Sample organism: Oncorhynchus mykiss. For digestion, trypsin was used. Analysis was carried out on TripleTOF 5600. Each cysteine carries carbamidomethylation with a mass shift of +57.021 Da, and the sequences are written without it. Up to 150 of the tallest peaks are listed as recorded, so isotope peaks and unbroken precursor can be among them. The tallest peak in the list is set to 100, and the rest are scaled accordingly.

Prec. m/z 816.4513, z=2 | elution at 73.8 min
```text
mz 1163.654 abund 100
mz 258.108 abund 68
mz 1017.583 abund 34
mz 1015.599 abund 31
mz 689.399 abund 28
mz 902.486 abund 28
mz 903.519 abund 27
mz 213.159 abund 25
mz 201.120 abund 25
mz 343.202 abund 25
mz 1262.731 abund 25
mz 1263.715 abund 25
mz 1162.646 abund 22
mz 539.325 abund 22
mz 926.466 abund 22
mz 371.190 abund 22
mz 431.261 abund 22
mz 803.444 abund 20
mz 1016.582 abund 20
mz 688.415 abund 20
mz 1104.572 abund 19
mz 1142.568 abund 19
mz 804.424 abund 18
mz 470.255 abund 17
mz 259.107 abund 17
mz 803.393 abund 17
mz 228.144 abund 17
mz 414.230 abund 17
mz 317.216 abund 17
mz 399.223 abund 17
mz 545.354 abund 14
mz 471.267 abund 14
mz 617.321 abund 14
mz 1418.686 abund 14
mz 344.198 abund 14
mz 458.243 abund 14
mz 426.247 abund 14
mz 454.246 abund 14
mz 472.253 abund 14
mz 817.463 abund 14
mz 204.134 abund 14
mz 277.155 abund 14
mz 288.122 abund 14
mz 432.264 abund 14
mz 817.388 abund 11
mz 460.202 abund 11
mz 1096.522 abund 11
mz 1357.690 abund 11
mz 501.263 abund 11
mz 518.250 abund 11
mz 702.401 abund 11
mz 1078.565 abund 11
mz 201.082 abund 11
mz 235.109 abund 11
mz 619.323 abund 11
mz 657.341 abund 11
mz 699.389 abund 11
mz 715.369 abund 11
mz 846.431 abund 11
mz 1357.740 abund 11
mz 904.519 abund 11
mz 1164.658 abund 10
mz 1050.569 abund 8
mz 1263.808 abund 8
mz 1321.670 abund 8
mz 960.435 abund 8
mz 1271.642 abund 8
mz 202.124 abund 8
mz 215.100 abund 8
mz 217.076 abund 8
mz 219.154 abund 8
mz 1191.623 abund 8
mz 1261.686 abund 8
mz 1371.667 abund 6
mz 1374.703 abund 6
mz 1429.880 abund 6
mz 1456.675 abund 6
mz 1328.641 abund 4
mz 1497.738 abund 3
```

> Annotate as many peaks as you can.
- 204.13: y2
- 258.11: b3
- 317.22: y3
- 371.19: b4
- 414.23: y4-NH3
- 431.26: y4
- 432.26: y4 M+1
- 470.26: b5
- 617.32: b6
- 902.49: y9
- 1162.65: y11
- 1261.69: y12
- 1357.74: y13-NH3

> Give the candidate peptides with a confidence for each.
AADIVFLVDGSINLGK
Confidence: high

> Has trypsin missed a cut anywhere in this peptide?
There are none.

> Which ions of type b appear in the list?
b3, b4, b5 and b6.